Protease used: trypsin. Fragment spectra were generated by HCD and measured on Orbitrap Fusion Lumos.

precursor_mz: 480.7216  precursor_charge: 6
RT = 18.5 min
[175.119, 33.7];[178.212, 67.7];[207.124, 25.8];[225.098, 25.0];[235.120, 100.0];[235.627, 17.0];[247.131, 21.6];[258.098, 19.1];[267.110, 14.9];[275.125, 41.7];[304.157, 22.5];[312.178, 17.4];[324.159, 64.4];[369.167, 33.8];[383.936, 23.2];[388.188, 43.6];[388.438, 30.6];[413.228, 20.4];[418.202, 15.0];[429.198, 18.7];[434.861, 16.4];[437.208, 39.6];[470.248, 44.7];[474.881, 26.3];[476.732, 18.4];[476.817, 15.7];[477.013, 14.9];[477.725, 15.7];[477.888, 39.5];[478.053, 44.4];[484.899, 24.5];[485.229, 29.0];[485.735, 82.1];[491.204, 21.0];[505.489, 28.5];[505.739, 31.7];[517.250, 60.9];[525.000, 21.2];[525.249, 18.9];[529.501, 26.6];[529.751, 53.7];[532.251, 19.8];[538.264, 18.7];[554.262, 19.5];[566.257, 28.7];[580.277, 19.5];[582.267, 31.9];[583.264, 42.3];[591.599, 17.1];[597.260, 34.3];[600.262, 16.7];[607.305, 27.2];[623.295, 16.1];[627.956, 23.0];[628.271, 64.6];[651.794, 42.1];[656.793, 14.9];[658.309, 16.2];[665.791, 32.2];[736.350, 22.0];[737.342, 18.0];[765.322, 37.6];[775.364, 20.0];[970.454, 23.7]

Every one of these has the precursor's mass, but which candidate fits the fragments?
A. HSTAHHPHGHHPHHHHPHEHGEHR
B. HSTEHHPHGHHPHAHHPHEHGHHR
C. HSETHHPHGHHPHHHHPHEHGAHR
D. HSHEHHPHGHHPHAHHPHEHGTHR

D (HSHEHHPHGHHPHAHHPHEHGTHR).

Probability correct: 0.99
Identified fragments:
175.12  y1
207.12  HP-CO internal
225.10  b2
235.12  HP internal
235.63  y4^2
247.13  HH-CO internal
267.11  HE internal
275.13  HH internal
304.16  y5^2
312.18  y2
324.16  y8^3
413.23  y3
429.20  HPHG internal
437.21  y7^2
470.25  y4
476.73  y8-H2O^2
477.73  p-H2O^6
477.89  p-NH3^6
478.05  p-NH3^6 13C
484.90  y12^3
485.23  y12^3 13C
485.74  y8^2
491.20  b4
517.25  y13^3
554.26  y9^2
566.26  PHGHH internal
580.28  PHAHH internal
591.60  b15^3
597.26  b10^2
607.31  y5
656.79  b11-H2O^2
658.31  y11^2
665.79  b11^2
736.35  y6
765.32  b6
775.36  y13^2
970.45  y8